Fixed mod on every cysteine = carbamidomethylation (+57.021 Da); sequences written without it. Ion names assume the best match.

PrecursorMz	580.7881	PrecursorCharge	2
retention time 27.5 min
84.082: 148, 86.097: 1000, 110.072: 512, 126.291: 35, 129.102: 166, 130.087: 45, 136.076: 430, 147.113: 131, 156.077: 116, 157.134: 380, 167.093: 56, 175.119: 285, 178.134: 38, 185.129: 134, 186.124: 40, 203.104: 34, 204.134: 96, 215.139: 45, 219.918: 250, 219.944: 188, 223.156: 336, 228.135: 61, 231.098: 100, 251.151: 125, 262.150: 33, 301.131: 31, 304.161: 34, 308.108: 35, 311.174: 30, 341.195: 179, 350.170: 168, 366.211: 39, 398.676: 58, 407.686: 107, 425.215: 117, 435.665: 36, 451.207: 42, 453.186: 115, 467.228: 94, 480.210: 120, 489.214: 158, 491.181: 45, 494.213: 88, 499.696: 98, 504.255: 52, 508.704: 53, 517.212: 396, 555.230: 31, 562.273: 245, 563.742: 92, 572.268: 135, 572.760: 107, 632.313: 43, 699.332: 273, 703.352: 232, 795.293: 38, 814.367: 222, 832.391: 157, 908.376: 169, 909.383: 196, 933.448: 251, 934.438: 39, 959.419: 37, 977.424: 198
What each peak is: 147.113 = y(1); 204.134 = y(2); 341.195 = y(3); 504.255 = y(4); 632.313 = y(5); 703.352 = y(6); 832.391 = y(7); 933.448 = y(8); 467.228 = y(8)^2+; 228.135 = b(3); 129.102 = y(1)-18; 130.087 = y(1)-17; 186.124 = y(2)-18; 311.174 = b(4)-18; 572.268 = p-17^2+; 84.082 = imm. K-17; 86.097 = imm. L/I; 110.072 = imm. H; 136.076 = imm. Y
Call: GGITEAQYHGK
Posterior probability: 50%
Other possibilities: GGLTEAQYHGK, probability 50%
Mass alone cannot separate the I and L versions.

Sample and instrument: Species of origin: Drosophila melanogaster. Conditions of this sample: material: flight muscle. Enzyme: trypsin. The peptide ions were fragmented by HCD; the mass spectrometer was Q Exactive HF.